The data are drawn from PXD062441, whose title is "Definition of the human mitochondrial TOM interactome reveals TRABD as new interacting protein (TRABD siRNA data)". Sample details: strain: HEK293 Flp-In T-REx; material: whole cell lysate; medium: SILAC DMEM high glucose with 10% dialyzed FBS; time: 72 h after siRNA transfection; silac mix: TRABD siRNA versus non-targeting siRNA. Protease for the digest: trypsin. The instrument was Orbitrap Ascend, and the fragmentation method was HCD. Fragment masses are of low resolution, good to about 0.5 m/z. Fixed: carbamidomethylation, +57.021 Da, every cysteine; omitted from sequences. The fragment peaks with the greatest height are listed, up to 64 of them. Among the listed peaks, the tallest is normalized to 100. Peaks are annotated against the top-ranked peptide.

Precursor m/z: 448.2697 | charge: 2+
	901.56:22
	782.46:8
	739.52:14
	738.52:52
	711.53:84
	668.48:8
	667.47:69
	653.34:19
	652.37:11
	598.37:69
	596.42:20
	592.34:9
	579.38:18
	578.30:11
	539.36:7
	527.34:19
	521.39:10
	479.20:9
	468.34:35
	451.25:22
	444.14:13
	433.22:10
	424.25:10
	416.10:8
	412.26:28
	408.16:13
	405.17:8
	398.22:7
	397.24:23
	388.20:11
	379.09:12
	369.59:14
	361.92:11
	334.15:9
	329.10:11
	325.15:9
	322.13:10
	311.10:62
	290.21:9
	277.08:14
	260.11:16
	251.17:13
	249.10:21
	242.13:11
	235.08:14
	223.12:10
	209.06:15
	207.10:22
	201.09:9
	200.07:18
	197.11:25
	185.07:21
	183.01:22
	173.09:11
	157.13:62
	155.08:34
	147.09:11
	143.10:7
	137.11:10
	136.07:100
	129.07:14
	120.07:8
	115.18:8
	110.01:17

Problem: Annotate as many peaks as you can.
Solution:
  155.08 y1
  325.15 y3
  412.26 y4
  527.34 y5
  598.37 y6
  711.53 y7
  185.07 b2
  251.17 y2-NH3
  157.13 a2

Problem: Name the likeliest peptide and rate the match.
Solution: ALIADSGLK(+8) [99%]

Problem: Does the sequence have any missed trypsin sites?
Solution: None present.

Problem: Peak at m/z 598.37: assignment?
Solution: The peak at m/z 598.37 is assigned to y6, which represents the last 6 residues (ADSGLK), charge 1+.

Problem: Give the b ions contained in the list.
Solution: b2.

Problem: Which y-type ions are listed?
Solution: y1, y3, y4, y5, y6 and y7.